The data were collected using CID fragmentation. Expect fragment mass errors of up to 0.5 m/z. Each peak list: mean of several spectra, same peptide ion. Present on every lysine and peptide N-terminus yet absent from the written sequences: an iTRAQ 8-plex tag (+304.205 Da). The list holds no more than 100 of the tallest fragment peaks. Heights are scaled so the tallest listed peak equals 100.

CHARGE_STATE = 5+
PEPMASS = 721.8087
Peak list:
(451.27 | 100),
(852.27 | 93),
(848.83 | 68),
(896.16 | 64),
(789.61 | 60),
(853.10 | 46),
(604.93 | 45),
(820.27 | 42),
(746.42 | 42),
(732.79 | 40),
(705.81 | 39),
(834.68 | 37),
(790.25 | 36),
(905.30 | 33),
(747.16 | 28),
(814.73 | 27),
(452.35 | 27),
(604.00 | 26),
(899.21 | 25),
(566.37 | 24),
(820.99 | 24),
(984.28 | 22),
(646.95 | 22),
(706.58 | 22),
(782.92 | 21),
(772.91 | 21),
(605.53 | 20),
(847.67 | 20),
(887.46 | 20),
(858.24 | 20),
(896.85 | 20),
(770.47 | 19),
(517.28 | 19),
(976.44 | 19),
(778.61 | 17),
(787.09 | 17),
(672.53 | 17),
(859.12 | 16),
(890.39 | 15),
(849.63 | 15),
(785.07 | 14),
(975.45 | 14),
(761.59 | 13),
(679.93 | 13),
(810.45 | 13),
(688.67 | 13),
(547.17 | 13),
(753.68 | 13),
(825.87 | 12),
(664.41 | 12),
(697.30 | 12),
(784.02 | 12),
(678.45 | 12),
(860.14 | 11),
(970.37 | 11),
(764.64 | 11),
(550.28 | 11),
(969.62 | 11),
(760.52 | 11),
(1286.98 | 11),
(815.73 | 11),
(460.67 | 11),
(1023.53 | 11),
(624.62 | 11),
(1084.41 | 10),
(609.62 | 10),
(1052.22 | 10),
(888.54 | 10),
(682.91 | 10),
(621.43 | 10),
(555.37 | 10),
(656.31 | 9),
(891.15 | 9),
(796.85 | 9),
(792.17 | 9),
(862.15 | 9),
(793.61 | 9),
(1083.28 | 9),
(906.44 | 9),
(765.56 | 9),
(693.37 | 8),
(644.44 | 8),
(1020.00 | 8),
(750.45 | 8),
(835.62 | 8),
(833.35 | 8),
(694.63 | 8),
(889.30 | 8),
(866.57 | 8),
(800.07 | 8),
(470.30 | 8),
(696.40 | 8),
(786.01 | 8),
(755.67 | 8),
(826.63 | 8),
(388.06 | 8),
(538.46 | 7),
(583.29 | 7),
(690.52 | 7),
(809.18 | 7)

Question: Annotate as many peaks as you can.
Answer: {"451.27": "y1", "452.35": "y1 M+1", "550.28": "y2", "555.37": "b5^2", "604.93": "b6^2", "664.41": "y3", "746.42": "b8^2", "820.27": "b9^2", "834.68": "y11^2", "848.83": "b10^2", "896.16": "b11-H2O^2", "899.21": "y12^2", "905.30": "b11^2", "969.62": "b12^2", "984.28": "y14^2", "1286.98": "b17^2"}

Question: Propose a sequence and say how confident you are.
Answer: {"KVSGEVPWFGIEQEYTLLQQNVK": 0.99}

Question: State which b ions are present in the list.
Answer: b5, b6, b8, b9, b10, b11, b12 and b17.

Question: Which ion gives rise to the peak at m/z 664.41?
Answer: m/z 664.41 = y3; the last 3 residues (NVK), charge 1+.

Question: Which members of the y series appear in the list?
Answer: y1, y2, y3, y11, y12 and y14.